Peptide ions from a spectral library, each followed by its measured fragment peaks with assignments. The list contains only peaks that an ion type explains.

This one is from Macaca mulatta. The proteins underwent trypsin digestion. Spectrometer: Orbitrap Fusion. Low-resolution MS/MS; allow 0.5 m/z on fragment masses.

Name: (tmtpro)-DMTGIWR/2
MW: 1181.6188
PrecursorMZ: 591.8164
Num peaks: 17
344.19 9 y(2)-NH3
420.30 53 b(1)
531.33 5 y(4)
551.25 6 b(2)
582.80 34 p-H2O^2+
614.48 6 y(5)-H2O
632.43 7 y(5)
652.36 7 b(3)
709.37 14 b(4)
710.46 7 b(4) isotope
763.48 100 y(6)
764.50 26 y(6) isotope
794.47 9 a(5)
822.50 67 b(5)
823.47 13 b(5) isotope
1008.61 26 b(6)
1009.56 8 b(6) isotope
Estimated confidence: 99%

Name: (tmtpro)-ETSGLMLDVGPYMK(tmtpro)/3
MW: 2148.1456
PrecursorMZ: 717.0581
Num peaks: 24
421.81 47 y(4)^2+
450.29 43 y(5)^2+
451.32 100 y(1)
452.31 21 y(1) isotope
499.82 13 y(6)^2+
518.81 20 b(7)^2+
576.29 24 b(8)^2+
582.38 37 y(2)
583.34 8 y(2) isotope
625.89 67 b(9)^2+
654.40 70 b(10)^2+
784.48 20 b(12)^2+
792.45 16 b(5)
842.49 55 y(4)
843.46 23 y(4) isotope
849.95 41 b(13)^2+
899.52 79 y(5)
900.53 31 y(5) isotope
923.57 12 b(6)
1151.58 15 b(8)
1250.72 30 b(9)
1251.70 20 b(9) isotope
1307.76 32 b(10)
1308.76 18 b(10) isotope
Estimated confidence: 99%

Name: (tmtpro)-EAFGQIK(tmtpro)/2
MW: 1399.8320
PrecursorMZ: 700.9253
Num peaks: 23
406.25 8 a(1)
434.31 65 b(1)
451.35 95 y(1)
505.31 52 b(2)
564.49 63 y(2)
565.50 13 y(2) isotope
624.41 11 a(3)
652.45 80 b(3)
653.46 15 b(3) isotope
691.46 10 b(4)-H2O
692.02 42 p-H2O^2+
692.53 49 y(3)
709.46 22 b(4)
749.53 84 y(4)
750.53 18 y(4) isotope
837.52 68 b(5)
838.50 14 b(5) isotope
896.60 51 y(5)
897.65 8 y(5) isotope
950.58 92 b(6)
951.59 10 b(6) isotope
967.68 100 y(6)
968.60 17 y(6) isotope
Estimated confidence: 99%

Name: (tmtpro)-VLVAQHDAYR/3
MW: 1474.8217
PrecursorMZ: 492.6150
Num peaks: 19
331.22 28 y(5)^2+
409.28 25 y(3)
430.70 30 y(7)^2+
476.83 20 b(6)^2+
480.31 15 y(8)^2+
486.95 38 p-H2O^3+
517.42 56 b(2)
518.40 19 b(2) isotope
524.30 69 y(4)
525.31 20 y(4) isotope
534.42 34 b(7)^2+
569.91 14 b(8)^2+
616.51 91 b(3)
661.38 100 y(5)
662.33 33 y(5) isotope
687.51 38 b(4)
789.41 17 y(6)
815.59 37 b(5)
860.42 14 y(7)
Estimated confidence: 99%

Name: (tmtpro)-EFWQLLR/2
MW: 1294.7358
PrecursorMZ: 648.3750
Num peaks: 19
384.25 39 y(3)-NH3
406.23 10 a(1)
434.25 63 b(1)
529.31 11 y(4)
581.38 42 b(2)
582.47 8 b(2) isotope
639.39 36 p-H2O^2+
715.49 16 y(5)
767.44 36 b(3)
768.38 7 b(3) isotope
862.54 99 y(6)
863.52 29 y(6) isotope
895.51 100 b(4)
896.51 22 b(4) isotope
991.55 17 b(5)-NH3
1008.62 98 b(5)
1009.53 20 b(5) isotope
1121.63 97 b(6)
1122.63 31 b(6) isotope
Estimated confidence: 99%

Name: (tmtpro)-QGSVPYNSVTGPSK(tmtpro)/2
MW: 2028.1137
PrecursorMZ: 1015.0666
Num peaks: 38
433.32 14 b(1)
451.31 8 y(1)
490.36 4 b(2)
559.34 8 b(3)-H2O
577.38 27 b(3)
578.38 7 b(3) isotope
635.41 17 y(3)
636.39 6 y(3) isotope
648.47 15 a(4)
658.41 18 b(4)-H2O
676.43 76 b(4)
692.49 31 y(4)
693.51 13 y(4) isotope
793.54 46 y(5)
794.47 17 y(5) isotope
892.58 7 y(6)
936.60 5 b(6)
979.67 10 y(7)
980.62 5 y(7) isotope
1050.64 6 b(7)
1051.62 5 b(7) isotope
1093.78 7 y(8)
1094.69 4 y(8) isotope
1137.56 5 b(8)
1218.76 5 b(9)-H2O
1219.74 6 b(9)-NH3
1236.71 17 b(9)
1337.82 21 b(10)
1338.82 13 b(10) isotope
1353.83 100 y(10)
1354.79 86 y(10) isotope
1394.76 8 b(11)
1395.87 8 b(11) isotope
1452.85 6 y(11)
1453.94 4 y(11) isotope
1579.87 10 y(13)-NH3
1596.95 12 y(13)
1597.91 13 y(13) isotope
Estimated confidence: 99%